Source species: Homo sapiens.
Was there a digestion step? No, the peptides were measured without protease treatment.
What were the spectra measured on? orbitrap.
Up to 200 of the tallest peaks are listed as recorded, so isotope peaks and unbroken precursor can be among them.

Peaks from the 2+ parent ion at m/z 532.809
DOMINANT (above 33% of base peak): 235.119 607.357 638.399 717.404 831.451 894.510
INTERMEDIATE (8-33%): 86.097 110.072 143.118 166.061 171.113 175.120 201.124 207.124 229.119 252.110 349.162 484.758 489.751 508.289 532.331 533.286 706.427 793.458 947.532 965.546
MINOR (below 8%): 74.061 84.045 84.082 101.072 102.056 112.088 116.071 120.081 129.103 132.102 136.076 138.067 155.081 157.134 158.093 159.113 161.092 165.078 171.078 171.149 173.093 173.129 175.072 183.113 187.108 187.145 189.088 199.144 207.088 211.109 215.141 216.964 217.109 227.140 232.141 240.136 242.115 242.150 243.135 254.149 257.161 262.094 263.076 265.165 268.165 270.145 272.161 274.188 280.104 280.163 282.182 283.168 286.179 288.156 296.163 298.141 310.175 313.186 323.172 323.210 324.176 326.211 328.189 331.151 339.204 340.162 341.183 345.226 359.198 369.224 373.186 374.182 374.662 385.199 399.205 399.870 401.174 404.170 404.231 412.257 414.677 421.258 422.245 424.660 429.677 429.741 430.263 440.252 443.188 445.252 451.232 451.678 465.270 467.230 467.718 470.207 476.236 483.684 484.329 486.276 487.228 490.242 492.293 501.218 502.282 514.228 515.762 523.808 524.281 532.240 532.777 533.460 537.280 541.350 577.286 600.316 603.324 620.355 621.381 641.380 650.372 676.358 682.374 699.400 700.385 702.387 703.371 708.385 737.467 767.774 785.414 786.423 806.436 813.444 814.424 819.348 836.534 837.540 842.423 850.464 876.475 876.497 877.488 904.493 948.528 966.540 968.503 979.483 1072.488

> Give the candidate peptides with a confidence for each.
* VATSVVSFVR	0.99

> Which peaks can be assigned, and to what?
* 74.061 = imm T
* 112.088 = imm R-NH3
* 120.081 = imm F
* 143.118 = a2
* 158.093 = y1-NH3
* 171.113 = b2
* 175.120 = y1
* 254.149 = b3-H2O
* 257.161 = y2-NH3
* 268.165 = int SVV-H2O
* 270.145 = int TSV-H2O
* 272.161 = b3
* 274.188 = y2
* 286.179 = int SVV
* 288.156 = int TSV
* 341.183 = b4-H2O
* 404.231 = y3-NH3
* 421.258 = y3
* 440.252 = b5-H2O
* 508.289 = y4
* 523.808 = precursor-H2O++
* 607.357 = y5
* 706.427 = y6
* 793.458 = y7
* 876.497 = y8-H2O
* 894.510 = y8
* 947.532 = y9-H2O
* 948.528 = y9-H2O iso1
* 965.546 = y9
* 966.540 = y9 iso1

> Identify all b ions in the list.
b2 and b3.

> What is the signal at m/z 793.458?
m/z 793.458 is due to y7, that is, the last 7 residues (SVVSFVR), charge 1+.

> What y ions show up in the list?
y1, y2, y3, y4, y5, y6, y7, y8 and y9.